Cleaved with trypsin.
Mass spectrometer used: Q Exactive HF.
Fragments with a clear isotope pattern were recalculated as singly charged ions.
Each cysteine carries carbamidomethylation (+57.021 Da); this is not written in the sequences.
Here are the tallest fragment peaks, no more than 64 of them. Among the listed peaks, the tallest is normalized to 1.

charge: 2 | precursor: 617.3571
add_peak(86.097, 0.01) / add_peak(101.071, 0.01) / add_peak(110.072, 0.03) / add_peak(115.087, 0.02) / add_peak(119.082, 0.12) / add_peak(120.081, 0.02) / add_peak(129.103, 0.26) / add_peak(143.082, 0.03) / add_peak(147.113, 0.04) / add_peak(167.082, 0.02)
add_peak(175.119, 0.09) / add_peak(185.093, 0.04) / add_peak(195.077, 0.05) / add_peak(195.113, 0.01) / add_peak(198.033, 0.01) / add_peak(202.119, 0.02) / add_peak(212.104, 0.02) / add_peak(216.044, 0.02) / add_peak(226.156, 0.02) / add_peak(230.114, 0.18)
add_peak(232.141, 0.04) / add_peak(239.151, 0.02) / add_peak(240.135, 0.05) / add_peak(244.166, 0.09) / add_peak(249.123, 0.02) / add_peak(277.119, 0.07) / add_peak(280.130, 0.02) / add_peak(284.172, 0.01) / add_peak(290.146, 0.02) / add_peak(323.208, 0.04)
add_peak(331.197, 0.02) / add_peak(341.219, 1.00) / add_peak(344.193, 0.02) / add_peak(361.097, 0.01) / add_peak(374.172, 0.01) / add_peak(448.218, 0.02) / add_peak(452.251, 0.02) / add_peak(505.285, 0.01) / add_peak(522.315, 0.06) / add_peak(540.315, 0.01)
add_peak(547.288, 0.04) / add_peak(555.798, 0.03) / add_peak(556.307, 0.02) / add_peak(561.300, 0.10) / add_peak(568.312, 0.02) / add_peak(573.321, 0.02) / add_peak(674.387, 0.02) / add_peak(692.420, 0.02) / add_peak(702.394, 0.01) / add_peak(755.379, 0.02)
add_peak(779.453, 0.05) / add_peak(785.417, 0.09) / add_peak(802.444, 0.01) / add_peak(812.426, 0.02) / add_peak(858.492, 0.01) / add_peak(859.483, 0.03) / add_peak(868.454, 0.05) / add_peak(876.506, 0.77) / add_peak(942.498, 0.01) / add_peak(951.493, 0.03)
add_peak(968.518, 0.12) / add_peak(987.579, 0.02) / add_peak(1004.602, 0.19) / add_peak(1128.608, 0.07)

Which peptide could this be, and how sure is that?
#1 TQKPSGLPIHR: 0.99

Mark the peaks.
[(86.097, "imm L/I"), (101.071, "imm Q"), (110.072, "imm H"), (175.119, "y1"), (202.119, "a2"), (212.104, "b2-H2O"), (230.114, "b2"), (452.251, "internal-PSGLP"), (505.285, "y4-NH3"), (522.315, "y4"), (692.420, "y6"), (779.453, "y7"), (858.492, "y8-H2O"), (859.483, "y8-NH3"), (876.506, "y8"), (987.579, "y9-NH3"), (1004.602, "y9")]